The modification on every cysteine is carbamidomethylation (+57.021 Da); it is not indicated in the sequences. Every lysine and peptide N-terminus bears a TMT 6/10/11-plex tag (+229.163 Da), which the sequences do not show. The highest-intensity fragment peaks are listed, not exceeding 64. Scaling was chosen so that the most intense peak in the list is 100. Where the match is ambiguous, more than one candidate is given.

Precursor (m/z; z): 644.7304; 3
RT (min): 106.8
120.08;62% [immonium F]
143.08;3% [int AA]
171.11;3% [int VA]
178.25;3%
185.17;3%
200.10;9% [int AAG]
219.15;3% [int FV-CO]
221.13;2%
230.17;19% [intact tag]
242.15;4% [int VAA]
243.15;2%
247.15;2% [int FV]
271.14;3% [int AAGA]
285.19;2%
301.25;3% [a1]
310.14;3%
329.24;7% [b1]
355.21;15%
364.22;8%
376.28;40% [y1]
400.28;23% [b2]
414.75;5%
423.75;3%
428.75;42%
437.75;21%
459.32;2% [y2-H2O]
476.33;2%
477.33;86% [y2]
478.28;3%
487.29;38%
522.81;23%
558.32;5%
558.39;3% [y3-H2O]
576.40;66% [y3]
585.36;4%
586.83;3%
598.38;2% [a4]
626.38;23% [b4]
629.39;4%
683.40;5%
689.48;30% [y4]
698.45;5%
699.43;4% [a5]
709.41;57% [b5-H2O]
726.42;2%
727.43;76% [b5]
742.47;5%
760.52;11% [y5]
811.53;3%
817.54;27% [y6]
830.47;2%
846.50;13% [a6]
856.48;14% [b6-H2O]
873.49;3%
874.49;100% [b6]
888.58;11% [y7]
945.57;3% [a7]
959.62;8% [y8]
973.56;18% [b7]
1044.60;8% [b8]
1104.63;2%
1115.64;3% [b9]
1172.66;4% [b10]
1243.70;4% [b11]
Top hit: VAPETFVAAGALVTK - 0.99
Modified residues: only the fixed ones; Backbone bonds with an ion: 13 of 14; Taxon: Desulfitobacterium hafniense

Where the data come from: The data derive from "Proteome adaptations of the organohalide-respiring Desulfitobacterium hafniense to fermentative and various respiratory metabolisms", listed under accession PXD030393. Origin (species): Desulfitobacterium hafniense DCB-2. Experimental condition: strain: DCB-2; material: cells; extract: OFF-Gel peptide fraction; fraction: 07. The digestion used trypsin. Precursors were fragmented using HCD; instrument: Orbitrap Fusion Lumos.